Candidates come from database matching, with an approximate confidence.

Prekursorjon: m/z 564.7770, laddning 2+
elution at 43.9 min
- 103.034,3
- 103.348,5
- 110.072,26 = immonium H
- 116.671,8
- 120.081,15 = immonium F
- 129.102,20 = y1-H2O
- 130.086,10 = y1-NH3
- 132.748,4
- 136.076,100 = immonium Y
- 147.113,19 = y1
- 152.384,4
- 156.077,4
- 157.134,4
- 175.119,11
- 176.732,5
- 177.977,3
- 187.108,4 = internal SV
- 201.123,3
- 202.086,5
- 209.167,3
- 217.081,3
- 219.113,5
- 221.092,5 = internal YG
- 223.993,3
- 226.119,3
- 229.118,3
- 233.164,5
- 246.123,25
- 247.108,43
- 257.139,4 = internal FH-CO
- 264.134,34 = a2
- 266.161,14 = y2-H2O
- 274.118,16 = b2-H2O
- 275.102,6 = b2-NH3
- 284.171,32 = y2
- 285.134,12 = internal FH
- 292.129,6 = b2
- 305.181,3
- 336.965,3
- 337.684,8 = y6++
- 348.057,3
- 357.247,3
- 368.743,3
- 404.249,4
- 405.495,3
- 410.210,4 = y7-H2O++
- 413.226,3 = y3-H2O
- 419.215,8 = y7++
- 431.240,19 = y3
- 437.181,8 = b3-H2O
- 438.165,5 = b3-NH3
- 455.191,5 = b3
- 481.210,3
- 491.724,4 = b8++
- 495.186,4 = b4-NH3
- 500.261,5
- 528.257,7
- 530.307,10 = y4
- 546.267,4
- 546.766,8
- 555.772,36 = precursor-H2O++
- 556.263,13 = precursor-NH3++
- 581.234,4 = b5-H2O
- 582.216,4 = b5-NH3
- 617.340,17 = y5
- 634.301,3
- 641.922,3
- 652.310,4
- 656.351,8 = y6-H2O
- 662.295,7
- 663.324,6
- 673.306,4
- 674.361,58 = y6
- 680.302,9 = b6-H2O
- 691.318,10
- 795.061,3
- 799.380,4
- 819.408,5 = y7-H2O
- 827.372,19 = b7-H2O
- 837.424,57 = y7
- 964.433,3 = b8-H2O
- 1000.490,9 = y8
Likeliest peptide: QYYGSVFHK
Confidence: 0.99
Runners-up: none close
Chemical formula: C54H73N13O14
Matched intensity: 72%
Cleavages seen: 8 of 8
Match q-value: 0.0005
Measured neutral mass: 1127.539 Da
Order taken from the database: none

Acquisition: Source organism: Stylophora pistillata. Conditions of this sample: material: skeleton (cleaned skeletal powder); treatment: BS3 cross-linking; extract: EDTA-soluble skeletal organic matrix. The proteins underwent trypsin digestion. What were the spectra measured on? Q Exactive HF.